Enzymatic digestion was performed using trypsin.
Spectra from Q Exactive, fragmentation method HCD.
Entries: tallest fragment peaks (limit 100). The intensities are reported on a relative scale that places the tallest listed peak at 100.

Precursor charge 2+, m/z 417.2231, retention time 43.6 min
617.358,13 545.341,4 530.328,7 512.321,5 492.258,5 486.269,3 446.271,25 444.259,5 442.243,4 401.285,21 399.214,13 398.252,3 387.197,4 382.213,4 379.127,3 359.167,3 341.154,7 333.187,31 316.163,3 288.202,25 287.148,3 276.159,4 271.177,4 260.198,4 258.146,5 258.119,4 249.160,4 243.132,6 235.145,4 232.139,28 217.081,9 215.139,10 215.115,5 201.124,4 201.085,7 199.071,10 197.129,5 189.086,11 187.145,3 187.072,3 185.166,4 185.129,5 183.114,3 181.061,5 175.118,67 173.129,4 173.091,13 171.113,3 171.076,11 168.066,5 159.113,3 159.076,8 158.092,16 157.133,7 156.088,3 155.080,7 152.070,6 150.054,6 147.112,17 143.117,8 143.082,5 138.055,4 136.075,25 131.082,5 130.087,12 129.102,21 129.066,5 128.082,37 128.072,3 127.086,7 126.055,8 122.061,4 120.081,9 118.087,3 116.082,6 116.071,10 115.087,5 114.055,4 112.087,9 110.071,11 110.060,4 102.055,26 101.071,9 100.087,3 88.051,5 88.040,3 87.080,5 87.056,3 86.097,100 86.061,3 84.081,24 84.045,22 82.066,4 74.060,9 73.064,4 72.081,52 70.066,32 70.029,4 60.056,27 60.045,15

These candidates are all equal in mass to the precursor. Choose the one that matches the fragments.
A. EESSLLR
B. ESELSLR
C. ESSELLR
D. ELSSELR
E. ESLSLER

Option: C; peptide: ESSELLR. Counting the matched b and y ions gives 3 for A, 4 for B, 6 for C, 3 for D and 3 for E.

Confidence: 99%
Explained peaks: 60.045 (imm. S), 84.045 (imm. E-H2O), 86.097 (imm. L/I), 102.055 (a1), 112.087 (imm. R-NH3), 158.092 (y1-NH3), 175.118 (y1), 189.086 (a2), 199.071 (b2-H2O), 217.081 (b2), 271.177 (y2-NH3), 288.202 (y2), 401.285 (y3), 512.321 (y4-H2O), 530.328 (y4), 617.358 (y5)